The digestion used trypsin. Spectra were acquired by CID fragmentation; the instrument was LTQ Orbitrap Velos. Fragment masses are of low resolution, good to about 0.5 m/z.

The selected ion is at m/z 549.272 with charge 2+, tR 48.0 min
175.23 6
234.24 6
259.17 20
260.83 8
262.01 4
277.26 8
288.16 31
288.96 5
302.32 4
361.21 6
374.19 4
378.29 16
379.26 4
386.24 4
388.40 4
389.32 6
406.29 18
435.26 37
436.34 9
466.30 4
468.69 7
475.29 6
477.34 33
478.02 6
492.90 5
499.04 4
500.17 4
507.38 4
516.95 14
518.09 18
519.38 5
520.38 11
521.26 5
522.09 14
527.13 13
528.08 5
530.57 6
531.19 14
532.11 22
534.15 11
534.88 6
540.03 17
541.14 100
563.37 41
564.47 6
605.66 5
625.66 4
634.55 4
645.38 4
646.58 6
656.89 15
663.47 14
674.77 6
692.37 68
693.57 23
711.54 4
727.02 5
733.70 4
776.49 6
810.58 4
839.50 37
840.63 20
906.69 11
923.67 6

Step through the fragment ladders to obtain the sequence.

For the precursor at m/z 549.272 in charge state 2+, the neutral mass is 1096.529 Da.

y series, C-terminal end first, starting from the mass of water plus a proton (19.018):
y1 175.23: +156.21 = R
y2 288.16: +112.93 = L/I
y3 435.26: +147.10 = F
y4 563.37: +128.11 = K/Q
y5 692.37: +129.00 = E
y6 839.50: +147.13 = F
From the last y ion to the whole peptide (MH+): 258.04 = a mass that would fit E + E

b series read N-terminus first; origin at a proton (1.007):
b 259.17: +258.16 = a mass that would fit E + E
b 406.29: +147.12 = F

From these steps alone: [gap 258.16]FE(K/Q)FLR. L = Leu or Ile.

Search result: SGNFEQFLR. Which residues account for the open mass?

258.16 = SGN (calculated 258.096)
Total: 1096.530 Da calculated, 1096.529 Da from the precursor.

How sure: confident, 99%
Ions assigned:
175.23: y1
259.17: b3
288.16: y2
406.29: b4
435.26: y3
436.34: y3 isotope
477.34: y7++
541.14: p-NH3++
563.37: y4
564.47: y4 isotope
645.38: b6-H2O
692.37: y5
693.57: y5 isotope
839.50: y6
840.63: y6 isotope